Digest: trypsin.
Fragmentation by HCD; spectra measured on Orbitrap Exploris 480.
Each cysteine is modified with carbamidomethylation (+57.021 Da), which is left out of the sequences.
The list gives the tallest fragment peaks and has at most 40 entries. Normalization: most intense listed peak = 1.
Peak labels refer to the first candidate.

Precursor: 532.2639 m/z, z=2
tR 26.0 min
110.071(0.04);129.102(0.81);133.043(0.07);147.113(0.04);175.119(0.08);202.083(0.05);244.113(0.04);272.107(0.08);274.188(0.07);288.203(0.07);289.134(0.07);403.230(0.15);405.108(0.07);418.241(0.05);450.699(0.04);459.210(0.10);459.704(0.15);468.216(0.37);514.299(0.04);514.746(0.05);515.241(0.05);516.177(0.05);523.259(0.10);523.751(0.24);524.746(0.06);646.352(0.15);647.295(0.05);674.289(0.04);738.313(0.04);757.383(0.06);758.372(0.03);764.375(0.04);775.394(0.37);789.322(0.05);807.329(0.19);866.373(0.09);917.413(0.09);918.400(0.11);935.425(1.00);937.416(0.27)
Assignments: 129.10 -> y1-H2O, 133.04 -> immonium C(cam), 147.11 -> y1, 272.11 -> b2-NH3, 289.13 -> b2, 405.11 -> CED internal, 418.24 -> y3, 450.70 -> b7-NH3²⁺, 459.21 -> b7²⁺, 459.70 -> y7-NH3²⁺, 468.22 -> y7²⁺, 514.30 -> y4-NH3, 516.18 -> b4-NH3, 523.26 -> prec-H2O²⁺, 523.75 -> prec-NH3²⁺, 646.35 -> y5, 757.38 -> y6-H2O, 758.37 -> y6-NH3, 775.39 -> y6, 917.41 -> b7, 918.40 -> y7-NH3, 935.43 -> y7
Leading candidate: KCEDIRDK
Confidence in the match: high, 99%
Lower-ranked matches: none in contention
PTMs: only the fixed ones | Precursor error: +0.4 ppm | Intensity explained: 74% | Order not shown by the fragments: D4-I5, R6-D7